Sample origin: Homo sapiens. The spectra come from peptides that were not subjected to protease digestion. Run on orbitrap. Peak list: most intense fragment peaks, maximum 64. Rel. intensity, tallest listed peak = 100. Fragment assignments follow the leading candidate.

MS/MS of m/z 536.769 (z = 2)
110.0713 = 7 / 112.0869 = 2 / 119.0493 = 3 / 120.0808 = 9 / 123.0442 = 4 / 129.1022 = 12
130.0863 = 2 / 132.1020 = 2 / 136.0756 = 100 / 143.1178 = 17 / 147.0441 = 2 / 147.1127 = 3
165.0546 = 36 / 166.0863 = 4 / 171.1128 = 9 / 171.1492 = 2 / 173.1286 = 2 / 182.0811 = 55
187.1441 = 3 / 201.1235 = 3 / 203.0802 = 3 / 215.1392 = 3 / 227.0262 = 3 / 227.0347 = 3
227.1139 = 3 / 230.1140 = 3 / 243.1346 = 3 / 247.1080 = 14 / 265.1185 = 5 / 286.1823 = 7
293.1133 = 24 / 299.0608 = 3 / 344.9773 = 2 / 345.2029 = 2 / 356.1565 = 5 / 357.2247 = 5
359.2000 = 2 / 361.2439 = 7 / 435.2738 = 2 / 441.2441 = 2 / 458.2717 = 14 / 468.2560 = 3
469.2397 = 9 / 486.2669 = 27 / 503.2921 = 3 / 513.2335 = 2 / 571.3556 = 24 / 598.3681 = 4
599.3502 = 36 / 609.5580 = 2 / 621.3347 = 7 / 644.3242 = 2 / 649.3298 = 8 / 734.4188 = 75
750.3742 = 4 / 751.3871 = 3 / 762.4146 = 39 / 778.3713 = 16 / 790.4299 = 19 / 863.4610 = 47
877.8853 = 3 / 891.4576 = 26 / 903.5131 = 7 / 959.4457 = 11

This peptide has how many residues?
8 residues long.

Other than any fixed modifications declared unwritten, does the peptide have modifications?
No, there is none to report.

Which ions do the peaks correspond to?
y1 +Y at 182.0811; y7 at 959.4457; b2 +IS at 201.1235; b3 +R at 357.2247; b4 +E at 486.2669; b5 +L at 599.3502; b6 +Y at 762.4146; b7 +E at 891.4576; y2-H2O at 293.1133; b4-H2O at 468.2560; b4-NH3 at 469.2397; a2 at 173.1286; a4 at 458.2717; a5 at 571.3556; a6 at 734.4188; a7 at 863.4610; int EL-CO at 215.1392; int EL at 243.1346; imm R-NH3 at 112.0869; imm Y at 136.0756

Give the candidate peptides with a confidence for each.
ISRELYEY [near certain, 99%]

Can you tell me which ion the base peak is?
For m/z 136.0756, the assignment is imm Y: the immonium ion of tyrosine.

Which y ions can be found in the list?
y1 and y7.